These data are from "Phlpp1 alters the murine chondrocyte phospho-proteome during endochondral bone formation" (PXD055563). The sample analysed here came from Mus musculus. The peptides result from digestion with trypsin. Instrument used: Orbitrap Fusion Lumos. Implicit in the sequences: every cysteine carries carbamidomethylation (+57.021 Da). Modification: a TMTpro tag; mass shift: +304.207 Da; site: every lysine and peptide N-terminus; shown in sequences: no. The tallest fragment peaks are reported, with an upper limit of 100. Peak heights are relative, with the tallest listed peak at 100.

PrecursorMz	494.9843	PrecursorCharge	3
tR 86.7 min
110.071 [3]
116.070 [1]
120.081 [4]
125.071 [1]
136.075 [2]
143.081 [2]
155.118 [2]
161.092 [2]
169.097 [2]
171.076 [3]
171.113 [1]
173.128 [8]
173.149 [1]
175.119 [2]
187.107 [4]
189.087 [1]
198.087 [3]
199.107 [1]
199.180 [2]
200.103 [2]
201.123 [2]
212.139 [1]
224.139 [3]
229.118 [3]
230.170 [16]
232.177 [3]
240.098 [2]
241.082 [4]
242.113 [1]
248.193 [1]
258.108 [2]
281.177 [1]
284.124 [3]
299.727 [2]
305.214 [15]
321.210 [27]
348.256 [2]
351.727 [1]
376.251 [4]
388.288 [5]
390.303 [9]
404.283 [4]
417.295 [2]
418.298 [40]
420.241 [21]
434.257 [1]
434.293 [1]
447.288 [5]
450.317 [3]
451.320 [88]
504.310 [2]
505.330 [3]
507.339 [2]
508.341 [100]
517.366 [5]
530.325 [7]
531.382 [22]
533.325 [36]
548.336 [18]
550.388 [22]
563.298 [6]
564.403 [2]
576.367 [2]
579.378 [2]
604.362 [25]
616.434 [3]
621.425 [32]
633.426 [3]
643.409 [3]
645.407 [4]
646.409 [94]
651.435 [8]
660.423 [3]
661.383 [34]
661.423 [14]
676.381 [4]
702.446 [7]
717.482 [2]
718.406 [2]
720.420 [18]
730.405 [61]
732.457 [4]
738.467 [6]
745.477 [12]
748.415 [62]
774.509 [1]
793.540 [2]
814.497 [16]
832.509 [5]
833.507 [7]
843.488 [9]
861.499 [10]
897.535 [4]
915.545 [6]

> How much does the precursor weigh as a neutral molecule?
By the relation M = (m/z − 1.00728) × 3, M is 1481.931 Da.

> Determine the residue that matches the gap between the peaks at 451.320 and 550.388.
The two peaks differ by 99.068; this matches valine (V), residue mass 99.068.

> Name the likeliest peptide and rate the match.
#1 IIDVSTVK [0.99]

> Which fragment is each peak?
305.214	cleaved tag
390.303	a1
418.298	b1
434.293	y1-NH3
451.320	y1
531.382	b2
533.325	y7 2+
550.388	y2
633.426	y3-H2O
646.409	b3
651.435	y3
717.482	a4
738.467	y4
745.477	b4
814.497	b5-H2O
832.509	b5
915.545	b6-H2O

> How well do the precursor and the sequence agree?
The expected m/z is 494.9844, making the error -0.2 ppm.

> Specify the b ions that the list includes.
b1, b2, b3, b4 and b5.